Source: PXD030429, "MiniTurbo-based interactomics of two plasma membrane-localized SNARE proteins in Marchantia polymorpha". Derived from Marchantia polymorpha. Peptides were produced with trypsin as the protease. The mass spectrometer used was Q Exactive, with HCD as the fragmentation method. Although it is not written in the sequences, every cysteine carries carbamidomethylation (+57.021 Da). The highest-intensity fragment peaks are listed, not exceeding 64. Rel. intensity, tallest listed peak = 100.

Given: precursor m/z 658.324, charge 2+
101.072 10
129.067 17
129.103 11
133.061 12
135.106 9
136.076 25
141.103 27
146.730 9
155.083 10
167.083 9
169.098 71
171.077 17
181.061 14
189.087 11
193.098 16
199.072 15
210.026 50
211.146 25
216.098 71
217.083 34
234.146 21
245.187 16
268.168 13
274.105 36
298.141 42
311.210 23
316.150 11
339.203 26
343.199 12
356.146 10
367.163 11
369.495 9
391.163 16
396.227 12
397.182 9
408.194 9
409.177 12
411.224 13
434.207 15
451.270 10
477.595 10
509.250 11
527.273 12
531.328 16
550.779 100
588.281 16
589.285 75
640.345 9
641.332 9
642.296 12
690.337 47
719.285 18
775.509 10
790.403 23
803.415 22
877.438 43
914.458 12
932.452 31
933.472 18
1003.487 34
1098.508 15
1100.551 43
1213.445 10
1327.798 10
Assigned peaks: 234.146 -> y_2, 589.285 -> y_5, 690.337 -> y_6, 803.415 -> y_7, 932.452 -> y_8, 1100.551 -> y_10, 550.779 -> y_10++, 216.098 -> b_2, 129.103 -> y_1-H2O, 914.458 -> y_8-H2O, 199.072 -> b_2-NH3, 367.163 -> b_4-NH3, 298.141 -> internal PAE, 356.146 -> internal PEE, 411.224 -> internal PAEL
Candidate: TNPAELTPEESK (confidence 99%)
Elemental formula: C55H90N14O23 | Theoretical neutral mass: 1314.6303 Da | Share of listed intensity explained: 38% | Bond coverage: 6 of 11 | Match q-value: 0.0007 | Protein match: formate--tetrahydrofolate ligase (Mp_7g15390, A0AAF6BZV5) | Protein's organism: Marchantia polymorpha | Order taken from the database: T1-N2, P3-A4, P8-E10, S11-K12